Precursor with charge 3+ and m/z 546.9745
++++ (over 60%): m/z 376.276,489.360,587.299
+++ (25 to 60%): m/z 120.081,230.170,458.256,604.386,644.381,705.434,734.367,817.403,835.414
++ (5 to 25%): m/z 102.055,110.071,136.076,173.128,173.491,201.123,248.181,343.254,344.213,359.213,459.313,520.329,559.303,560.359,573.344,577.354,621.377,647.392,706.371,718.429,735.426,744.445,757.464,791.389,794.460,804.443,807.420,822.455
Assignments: 376.276 (y1), 489.360 (y2), 604.386 (y3), 705.434 (y4), 344.213 (b1), 458.256 (b2), 587.299 (b3), 734.367 (b4), 835.414 (b5), 817.403 (b5-H2O), 559.303 (a3), 706.371 (a4), 807.420 (a5), 173.128 (internal TV-CO), 201.123 (internal TV), 102.055 (Imm-E), 120.081 (Imm-F), 230.170 (intact tag)
Call: (+229.16)-NNEFTVTDLK(+229.16)
Reliability: secure
Other possibilities: none found
Mods: a TMT 6/10/11-plex tag on the N-terminus and a TMT 6/10/11-plex tag on K10; Elemental formula: C67[13C]8H121N15[15N]2O23; Monoisotopic mass: 1637.9030 Da; Share of listed intensity explained: 69%; Backbone bonds with an ion: 9 of 9; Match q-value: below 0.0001; Residues the ladder does not order: none

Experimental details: Taxonomy: Sus scrofa domesticus. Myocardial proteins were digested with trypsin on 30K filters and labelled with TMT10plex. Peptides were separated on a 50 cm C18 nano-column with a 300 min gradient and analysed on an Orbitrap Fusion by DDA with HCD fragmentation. The sample: strain: Large White; material: myocardial tissue. The digest was prepared with trypsin. Acquired on Orbitrap Fusion with HCD.